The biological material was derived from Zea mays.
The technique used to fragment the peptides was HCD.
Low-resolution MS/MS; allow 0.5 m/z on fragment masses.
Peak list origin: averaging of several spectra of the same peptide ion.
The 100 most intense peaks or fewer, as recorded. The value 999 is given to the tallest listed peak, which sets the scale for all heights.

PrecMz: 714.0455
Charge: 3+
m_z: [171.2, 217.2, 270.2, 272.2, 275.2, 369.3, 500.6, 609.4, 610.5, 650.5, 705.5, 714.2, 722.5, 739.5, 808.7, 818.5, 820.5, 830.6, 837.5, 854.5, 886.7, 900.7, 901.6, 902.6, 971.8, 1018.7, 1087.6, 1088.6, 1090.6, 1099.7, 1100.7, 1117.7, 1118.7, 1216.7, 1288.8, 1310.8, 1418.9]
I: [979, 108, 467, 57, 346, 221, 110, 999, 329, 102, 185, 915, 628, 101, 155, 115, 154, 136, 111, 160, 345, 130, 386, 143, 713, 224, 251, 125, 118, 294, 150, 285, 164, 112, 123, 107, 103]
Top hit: VVAVVGPHADATVAMIGNYAGK [good, 90%]
Mods: none
Chemical formula: C95H154N26O28S
Intensity explained: 66%
Bonds covered: 10 of 21
Labelled peaks: 609.4 (y6), 171.2 (a2), 971.8 (y20^2+), 722.5 (y7), 270.2 (b3), 275.2 (y3), 886.7 (y18^2+), 610.5 (y6 isotope), 1099.7 (b12-H2O), 1117.7 (b12), 369.3 (b4), 705.5 (y7-NH3), 1118.7 (b12 isotope), 808.7 (y16^2+), 1100.7 (b12-H2O isotope), 830.6 (b9), 1216.7 (b13), 1310.8 (y13), 1418.9 (b15)